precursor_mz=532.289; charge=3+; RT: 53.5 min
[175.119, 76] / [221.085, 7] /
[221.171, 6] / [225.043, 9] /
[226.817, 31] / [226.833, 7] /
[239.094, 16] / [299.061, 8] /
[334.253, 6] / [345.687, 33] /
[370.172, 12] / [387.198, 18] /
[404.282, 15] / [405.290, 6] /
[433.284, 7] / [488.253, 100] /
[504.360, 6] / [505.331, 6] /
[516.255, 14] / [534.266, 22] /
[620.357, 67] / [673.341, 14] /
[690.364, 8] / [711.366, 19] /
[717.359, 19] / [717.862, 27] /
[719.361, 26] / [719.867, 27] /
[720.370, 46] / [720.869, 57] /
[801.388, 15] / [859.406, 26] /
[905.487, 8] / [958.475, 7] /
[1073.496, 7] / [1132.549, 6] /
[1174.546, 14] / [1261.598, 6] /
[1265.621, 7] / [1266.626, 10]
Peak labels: y1 175.119, y5²⁺ 345.687, y3-NH3 370.172, y3 387.198, b1 404.282, y8²⁺ 488.253, b2 505.331, y4-H2O 516.255, y4 534.266, b3 620.357, y5-NH3 673.341, y5 690.364, y7-NH3 859.406, b6 905.487, y8-NH3 958.475, y9-NH3 1073.496, y10-NH3 1174.546
Likeliest peptide: [+304.2071]-VTDVADRFPDR
ID confidence: 0.99
PTMs: a TMTpro tag on the N-terminus; Theoretical neutral mass: 1593.8436 Da; Matched intensity: 54%; Bond coverage: 7 of 10; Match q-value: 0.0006; Observed mass: 1593.845 Da; Order not shown by the fragments: V4-D6, P9-D10

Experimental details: The protein sample was treated with trypsin for digestion. Measurements were performed with Orbitrap Fusion Lumos as the instrument.